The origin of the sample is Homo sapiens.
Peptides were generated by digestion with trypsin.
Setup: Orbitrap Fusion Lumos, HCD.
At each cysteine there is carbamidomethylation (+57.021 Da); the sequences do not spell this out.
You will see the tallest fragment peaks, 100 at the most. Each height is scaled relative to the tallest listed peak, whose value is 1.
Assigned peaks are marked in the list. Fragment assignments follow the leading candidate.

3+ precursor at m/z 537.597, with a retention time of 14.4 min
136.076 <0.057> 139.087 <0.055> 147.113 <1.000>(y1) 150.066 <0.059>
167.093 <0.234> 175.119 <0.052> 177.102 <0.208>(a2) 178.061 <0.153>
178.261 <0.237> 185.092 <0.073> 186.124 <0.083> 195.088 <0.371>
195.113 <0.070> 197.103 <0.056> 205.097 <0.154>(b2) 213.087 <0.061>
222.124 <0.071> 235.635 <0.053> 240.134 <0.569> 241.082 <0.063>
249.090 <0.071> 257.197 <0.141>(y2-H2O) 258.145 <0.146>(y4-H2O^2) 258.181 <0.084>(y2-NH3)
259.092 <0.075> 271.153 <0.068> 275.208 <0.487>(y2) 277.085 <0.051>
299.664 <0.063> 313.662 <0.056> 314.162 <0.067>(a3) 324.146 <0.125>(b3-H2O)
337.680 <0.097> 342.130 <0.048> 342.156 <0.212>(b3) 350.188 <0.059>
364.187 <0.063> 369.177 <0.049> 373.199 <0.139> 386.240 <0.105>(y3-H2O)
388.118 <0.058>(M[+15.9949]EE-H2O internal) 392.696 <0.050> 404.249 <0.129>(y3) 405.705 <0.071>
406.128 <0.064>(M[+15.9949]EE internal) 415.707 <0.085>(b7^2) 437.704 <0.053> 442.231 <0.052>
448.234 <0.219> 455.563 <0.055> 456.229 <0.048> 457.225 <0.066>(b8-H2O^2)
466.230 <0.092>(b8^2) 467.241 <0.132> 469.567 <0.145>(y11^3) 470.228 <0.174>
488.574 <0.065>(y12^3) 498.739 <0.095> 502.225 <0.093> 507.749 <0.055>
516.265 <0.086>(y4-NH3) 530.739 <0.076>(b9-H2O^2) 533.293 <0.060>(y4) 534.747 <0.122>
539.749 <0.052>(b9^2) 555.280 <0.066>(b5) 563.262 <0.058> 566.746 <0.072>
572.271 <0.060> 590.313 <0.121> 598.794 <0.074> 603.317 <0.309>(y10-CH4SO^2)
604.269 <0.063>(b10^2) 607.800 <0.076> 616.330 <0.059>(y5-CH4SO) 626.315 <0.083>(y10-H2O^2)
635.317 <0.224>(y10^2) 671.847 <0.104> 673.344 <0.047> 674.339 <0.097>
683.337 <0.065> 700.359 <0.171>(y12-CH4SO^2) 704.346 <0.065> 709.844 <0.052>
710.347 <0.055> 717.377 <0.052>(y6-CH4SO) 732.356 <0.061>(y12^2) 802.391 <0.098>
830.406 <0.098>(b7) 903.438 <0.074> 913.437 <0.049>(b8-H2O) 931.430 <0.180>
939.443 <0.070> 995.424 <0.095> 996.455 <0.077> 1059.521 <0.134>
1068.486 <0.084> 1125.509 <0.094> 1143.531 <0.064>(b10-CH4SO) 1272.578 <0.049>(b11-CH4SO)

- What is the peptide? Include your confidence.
  FGHGRFQTM[+15.9949]EEKK (confidence 0.99)